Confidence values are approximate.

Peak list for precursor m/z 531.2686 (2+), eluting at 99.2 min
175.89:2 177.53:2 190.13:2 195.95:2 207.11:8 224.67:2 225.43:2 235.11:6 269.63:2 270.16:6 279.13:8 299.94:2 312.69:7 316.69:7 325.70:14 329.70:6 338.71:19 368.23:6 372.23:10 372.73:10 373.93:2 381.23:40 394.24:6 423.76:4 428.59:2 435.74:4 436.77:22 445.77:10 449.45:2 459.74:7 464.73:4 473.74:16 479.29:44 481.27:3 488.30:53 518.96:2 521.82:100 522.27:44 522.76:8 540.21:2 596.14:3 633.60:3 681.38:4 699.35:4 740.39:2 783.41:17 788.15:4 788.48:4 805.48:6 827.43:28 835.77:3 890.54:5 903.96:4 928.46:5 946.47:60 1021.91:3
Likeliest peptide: SFSGYKIYP
Probability correct: 0.90
Modified residues: none; Calculated mass: 1060.5229 Da; Intensity explained: 31%; Protein: Large ribosomal subunit protein eL24 (RPL24, P83731); Position in protein: 7-15; Taxon: Homo sapiens; Observed mass: 1060.523 Da; Residues whose order the peaks leave open: S1-F2, G4-I7
Identified fragments: 279.13 = y2; 740.39 = y6; 827.43 = y7; 235.11 = b2; 783.41 = b7; 946.47 = b8; 473.74 = b8^2; 928.46 = b8-H2O; 464.73 = b8-H2O^2; 207.11 = a2; 522.27 = p-H2O^2; 522.76 = p-NH3^2

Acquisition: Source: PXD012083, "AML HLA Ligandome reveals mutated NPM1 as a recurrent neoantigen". This one is from Homo sapiens. Recorded for this sample: material: peripheral blood mononuclear cells; clinical group: acute myeloid leukemia; extract: HLA-bound peptides (immunoprecipitation). Protease digestion: not performed. Ions fragmented via CID.